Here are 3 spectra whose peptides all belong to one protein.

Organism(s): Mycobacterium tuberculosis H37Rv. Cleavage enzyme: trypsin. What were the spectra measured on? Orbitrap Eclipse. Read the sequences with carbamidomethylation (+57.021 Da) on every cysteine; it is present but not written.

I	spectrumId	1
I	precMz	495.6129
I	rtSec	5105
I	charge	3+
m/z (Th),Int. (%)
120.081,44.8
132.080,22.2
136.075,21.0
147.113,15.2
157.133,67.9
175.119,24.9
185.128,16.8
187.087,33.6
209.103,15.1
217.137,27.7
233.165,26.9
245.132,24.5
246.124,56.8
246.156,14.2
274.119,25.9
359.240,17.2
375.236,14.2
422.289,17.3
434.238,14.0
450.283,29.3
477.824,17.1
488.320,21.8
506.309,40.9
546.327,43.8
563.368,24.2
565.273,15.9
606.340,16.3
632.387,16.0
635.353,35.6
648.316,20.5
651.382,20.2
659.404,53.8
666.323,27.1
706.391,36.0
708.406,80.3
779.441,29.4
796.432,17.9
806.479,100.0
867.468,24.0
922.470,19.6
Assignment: RPPVLSEAEFLAR (99%)
Annotation:
y1	175.119
y2	246.156
y3	359.240
y4	506.309
y5	635.353
y6	706.391
y8	922.470
b4	450.283
b5	563.368
b7	779.441
b6-18	632.387
a4	422.289
immonium F	120.081
Probably co-isolated: HAIGADTLGYISLR [z=3] - b2 209.103, y3 375.236, y4 488.320, b6 565.273, y5 651.382, b7 666.323, y6 708.406

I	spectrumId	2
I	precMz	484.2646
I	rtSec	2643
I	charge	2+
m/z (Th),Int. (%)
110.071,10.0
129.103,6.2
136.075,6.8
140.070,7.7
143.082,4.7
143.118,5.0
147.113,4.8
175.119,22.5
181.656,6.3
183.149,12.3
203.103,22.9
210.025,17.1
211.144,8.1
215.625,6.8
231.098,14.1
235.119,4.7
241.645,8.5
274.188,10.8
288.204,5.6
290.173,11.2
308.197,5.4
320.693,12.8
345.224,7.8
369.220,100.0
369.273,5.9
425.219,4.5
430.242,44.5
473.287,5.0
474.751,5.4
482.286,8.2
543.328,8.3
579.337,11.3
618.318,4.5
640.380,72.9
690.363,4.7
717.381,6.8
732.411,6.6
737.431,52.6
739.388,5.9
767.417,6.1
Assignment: TEPPLPGTR (99%)
Annotation:
y1	175.119
y4	430.242
y4^2	215.625
y5	543.328
y6	640.380
y6^2	320.693
y7	737.431
y7^2	369.220
b2	231.098
a2	203.103
int PL-28	183.149
int PL	211.144
int PPL	308.197

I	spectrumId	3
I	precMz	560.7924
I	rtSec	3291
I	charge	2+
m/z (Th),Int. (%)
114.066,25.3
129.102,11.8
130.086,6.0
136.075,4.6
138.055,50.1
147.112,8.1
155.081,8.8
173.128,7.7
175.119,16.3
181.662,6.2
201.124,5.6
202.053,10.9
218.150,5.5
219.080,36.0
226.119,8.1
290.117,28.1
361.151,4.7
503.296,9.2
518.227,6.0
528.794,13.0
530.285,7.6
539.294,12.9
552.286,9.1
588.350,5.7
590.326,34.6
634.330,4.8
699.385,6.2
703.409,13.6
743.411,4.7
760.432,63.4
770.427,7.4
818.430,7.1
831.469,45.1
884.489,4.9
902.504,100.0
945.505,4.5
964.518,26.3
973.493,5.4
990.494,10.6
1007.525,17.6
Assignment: AM[+15.9949]AAGLSSLAGR (99%)
Annotation:
y1	175.119
y5	503.296
y6	590.326
y7	703.409
y8	760.432
y9	831.469
y10	902.504
b2	219.080
b3	290.117
b4	361.151
y8-17	743.411
y10-18	884.489
b2-64	155.081
b3-64	226.119
p-64^2	528.794
int LS-28	173.128
int LS	201.124

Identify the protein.
Ribonuclease E (rne, P71905).

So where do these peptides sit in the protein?
RPPVLSEAEFLAR (313-325), TEPPLPGTR (341-349), AMAAGLSSLAGR (814-825).

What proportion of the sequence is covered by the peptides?
4% of the protein: 34 of 953 residues.